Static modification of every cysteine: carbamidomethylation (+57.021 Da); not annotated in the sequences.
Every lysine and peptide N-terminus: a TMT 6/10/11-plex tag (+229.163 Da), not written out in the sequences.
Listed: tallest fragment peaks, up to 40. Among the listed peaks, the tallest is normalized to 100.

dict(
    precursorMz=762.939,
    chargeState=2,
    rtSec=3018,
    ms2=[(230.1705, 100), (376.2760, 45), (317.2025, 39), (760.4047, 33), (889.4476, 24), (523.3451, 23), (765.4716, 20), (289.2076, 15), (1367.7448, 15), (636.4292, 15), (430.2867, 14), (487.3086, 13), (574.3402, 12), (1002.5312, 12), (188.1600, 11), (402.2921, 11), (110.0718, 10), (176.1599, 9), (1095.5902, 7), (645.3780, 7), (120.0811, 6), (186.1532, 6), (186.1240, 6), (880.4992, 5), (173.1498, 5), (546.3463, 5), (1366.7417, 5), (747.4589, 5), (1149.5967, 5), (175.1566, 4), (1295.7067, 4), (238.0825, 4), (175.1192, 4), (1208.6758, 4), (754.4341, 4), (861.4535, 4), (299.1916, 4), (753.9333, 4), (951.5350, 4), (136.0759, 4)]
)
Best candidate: SLGSADELFK
Match probability: 99%
PTMs: only the fixed ones; Calculated mass: 1523.8601 Da; Share of listed intensity explained: 83%; Cleavages seen: 9 of 9; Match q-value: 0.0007; From protein: Early endosome antigen 1 (Eea1, Q8BL66); Precursor neutral mass: 1523.863 Da
Peak labels: {"120.0811": "immonium F", "230.1705": "whole tag", "289.2076": "a1", "317.2025": "b1", "376.2760": "y1", "402.2921": "a2", "430.2867": "b2", "487.3086": "b3", "523.3451": "y2", "546.3463": "a4", "574.3402": "b4", "636.4292": "y3", "645.3780": "b5", "747.4589": "y4-H2O", "753.9333": "precursor-H2O^2+", "754.4341": "precursor-H2O^2+ iso1", "760.4047": "b6", "765.4716": "y4", "861.4535": "a7", "880.4992": "y5", "889.4476": "b7", "951.5350": "y6", "1002.5312": "b8", "1095.5902": "y8", "1149.5967": "b9", "1208.6758": "y9"}

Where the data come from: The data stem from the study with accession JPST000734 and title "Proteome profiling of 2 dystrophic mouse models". Sample from Mus musculus. Proteome profiling of tibialis anterior muscle from wild-type C57BL/6 mice and two dystrophin-deficient Duchenne muscular dystrophy models (mdx and mdx52) at three ages, with three mice per group. Each age was analysed as one TMT10 set containing all three genotypes, then fractionated by peptide isoelectric focusing. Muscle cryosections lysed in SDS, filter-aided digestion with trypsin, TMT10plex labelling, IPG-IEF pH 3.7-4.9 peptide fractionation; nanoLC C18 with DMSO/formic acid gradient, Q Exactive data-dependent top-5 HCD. Sample details: strain: C57BL/6 background; material: tibialis anterior muscle; health: mixed: healthy and Duchenne muscular dystrophy models; time: 16 weeks of age; multiplexed genotypes: wild type, mdx, mdx52 (3 mice each); fraction: IEF fraction 41. The sample was digested using trypsin. Fragmentation by HCD; spectra measured on Q Exactive.